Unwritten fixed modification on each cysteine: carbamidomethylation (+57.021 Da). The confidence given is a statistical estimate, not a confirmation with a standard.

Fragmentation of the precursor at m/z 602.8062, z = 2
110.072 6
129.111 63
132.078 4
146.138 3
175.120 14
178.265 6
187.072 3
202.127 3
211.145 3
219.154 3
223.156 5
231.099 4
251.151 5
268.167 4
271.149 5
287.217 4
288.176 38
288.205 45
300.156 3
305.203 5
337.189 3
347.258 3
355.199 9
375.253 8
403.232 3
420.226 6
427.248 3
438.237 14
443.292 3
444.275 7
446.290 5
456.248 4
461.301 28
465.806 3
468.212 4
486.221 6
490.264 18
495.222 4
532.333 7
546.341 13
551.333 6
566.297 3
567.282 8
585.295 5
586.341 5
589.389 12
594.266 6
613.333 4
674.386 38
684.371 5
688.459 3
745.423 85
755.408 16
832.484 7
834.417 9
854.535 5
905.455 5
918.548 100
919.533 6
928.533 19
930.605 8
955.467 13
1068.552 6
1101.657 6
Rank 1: GELASAICVER
Estimated confidence: 0.90
Calculated mass: 1203.5918 Da
Intensity explained: 5%
Backbone bonds with an ion: 5 of 10
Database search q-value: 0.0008
Taxon: Rhizobium etli
Identified fragments: 175.120 is y(1); 187.072 is b(2); 300.156 is b(3); 403.232 is y(3); 834.417 is y(7); 905.455 is y(8)

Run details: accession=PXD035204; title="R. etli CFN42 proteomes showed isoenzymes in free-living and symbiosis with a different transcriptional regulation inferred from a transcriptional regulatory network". organism=Rhizobium etli CFN 42. Comparative proteomics of Rhizobium etli CFN42 grown free-living for 6 h in ammonium-succinate minimal medium versus bacteroids isolated from Phaseolus vulgaris nodules at 18 days post-inoculation. Protein profiles were used to identify condition-specific isoenzymes and to infer transcriptional regulatory networks for each state. The sample: strain: CFN42; material: bacteroids from root nodules; setting: symbiosis with Phaseolus vulgaris; time: 18 days post-inoculation. Cleaved with trypsin. How were the spectra acquired? On LTQ, using HCD.